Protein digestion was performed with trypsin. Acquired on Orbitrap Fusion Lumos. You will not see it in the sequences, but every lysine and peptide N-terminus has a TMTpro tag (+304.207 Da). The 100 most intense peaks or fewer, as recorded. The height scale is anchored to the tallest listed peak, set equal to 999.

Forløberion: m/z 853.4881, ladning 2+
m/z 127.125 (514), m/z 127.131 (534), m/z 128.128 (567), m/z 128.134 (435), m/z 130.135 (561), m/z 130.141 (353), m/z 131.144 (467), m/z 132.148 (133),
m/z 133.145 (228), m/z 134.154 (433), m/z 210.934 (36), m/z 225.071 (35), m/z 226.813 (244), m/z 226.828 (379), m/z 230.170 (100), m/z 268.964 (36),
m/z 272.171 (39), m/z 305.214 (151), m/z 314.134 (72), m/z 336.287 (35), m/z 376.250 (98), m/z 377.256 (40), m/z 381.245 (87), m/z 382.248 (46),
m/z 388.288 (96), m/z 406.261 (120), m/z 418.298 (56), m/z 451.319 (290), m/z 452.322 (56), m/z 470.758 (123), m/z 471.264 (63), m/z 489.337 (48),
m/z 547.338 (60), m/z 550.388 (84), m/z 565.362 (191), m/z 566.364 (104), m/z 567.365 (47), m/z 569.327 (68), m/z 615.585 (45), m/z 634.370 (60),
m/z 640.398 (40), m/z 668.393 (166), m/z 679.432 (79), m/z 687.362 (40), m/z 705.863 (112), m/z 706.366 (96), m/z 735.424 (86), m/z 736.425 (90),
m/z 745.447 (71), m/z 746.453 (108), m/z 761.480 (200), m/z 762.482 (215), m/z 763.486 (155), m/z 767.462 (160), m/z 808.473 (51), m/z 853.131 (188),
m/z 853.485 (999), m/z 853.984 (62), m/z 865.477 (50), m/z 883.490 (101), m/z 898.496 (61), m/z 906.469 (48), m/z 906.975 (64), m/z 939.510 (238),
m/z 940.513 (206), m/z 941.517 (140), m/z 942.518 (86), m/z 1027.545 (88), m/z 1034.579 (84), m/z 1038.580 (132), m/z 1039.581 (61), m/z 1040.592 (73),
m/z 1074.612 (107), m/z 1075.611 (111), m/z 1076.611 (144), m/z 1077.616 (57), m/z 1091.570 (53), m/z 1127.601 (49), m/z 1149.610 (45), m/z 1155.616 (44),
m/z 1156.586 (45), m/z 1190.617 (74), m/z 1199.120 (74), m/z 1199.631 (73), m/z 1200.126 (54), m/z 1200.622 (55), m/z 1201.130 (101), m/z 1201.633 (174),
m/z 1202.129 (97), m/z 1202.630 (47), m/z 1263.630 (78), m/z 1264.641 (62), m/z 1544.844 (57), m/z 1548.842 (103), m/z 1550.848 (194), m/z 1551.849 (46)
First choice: TYVVMEEVK
Confidence in the match: high, 99%
Modified residues: only the fixed ones
Theoretical neutral mass: 1704.9617 Da
Precursor mass error: -0.1 ppm
Intensity explained: 57%
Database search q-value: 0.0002
Stretches of unproven order: none
Fragment assignments:
127.13: tag reporter
127.13: tag reporter
128.13: tag reporter
128.13: tag reporter
130.14: tag reporter
130.14: tag reporter
131.14: tag reporter
132.15: tag reporter
133.15: tag reporter
134.15: tag reporter
305.21: whole tag
406.26: b1
451.32: y1
452.32: y1 isotope
550.39: y2
569.33: b2
640.40: a3
668.39: b3
679.43: y3
767.46: b4
808.47: y4
853.49: p^2+
853.98: p^2+ isotope
898.50: b5
939.51: y5
940.51: y5 isotope
941.52: y5 2nd isotope
942.52: y5 3rd isotope
1027.55: b6
1038.58: y6
1039.58: y6 isotope
1040.59: y6 2nd isotope
1156.59: b7
Probable co-eluting peptide: LESTFGVDANAAPSEPVNK (3+, m/z 852.13): b2 547.34, y2 565.36, b3 634.37, b4 735.42, y4 761.48, y7 1074.61